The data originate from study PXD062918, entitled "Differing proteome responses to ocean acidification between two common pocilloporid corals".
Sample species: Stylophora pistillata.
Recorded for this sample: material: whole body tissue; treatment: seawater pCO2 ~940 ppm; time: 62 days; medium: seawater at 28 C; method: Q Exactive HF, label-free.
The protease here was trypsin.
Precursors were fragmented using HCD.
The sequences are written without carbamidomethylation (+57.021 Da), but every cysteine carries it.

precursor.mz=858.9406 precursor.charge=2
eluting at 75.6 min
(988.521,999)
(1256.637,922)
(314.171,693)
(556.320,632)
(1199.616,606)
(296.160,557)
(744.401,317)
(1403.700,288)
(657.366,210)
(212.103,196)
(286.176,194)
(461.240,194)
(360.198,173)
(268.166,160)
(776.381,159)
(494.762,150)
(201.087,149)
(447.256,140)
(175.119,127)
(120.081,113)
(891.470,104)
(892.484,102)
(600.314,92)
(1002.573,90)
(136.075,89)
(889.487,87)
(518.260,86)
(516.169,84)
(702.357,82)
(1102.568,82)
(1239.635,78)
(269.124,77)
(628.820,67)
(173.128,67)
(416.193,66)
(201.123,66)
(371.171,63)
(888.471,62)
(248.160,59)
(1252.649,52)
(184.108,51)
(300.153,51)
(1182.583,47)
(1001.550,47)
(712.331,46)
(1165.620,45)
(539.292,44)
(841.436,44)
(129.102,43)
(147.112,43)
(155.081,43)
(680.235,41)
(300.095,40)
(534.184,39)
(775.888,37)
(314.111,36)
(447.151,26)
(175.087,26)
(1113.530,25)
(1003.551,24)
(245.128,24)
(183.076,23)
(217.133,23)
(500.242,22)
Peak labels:
mz,ion
120.081,immonium F
155.081,int. GP
173.128,int. SL-28
175.119,y1
183.076,b2-18
184.108,int. PN-28
201.087,b2
201.123,int. SL
212.103,int. PN
217.133,int. PF-28
245.128,int. PF
269.124,int. GPN
286.176,a3
296.160,b3-18
314.171,b3
360.198,y3
416.193,int. FGPN
461.240,b4
494.762,y9^2
518.260,b5
539.292,y5-17
556.320,y5
600.314,y11^2
628.820,y12^2
657.366,y6
702.357,y13^2
712.331,b7-17
744.401,y7
891.470,y8
988.521,y9
1102.568,y10
1182.583,y11-17
1199.616,y11
1256.637,y12
1403.700,y13
Best hit: [Acetyl]-ASLFGPNPFSTPVGQR - 0.99
Modifications: acetylation on the N-terminus | Monoisotopic mass: 1715.8631 Da | Precursor mass error: +2.1 ppm | Matched intensity: 81% | Backbone bonds with an ion: 12 of 15 | Source protein: TOM1-like protein 2 (Tom1l2, A0A2B4SKC6) | Location: 2-17 | Taxon: Stylophora pistillata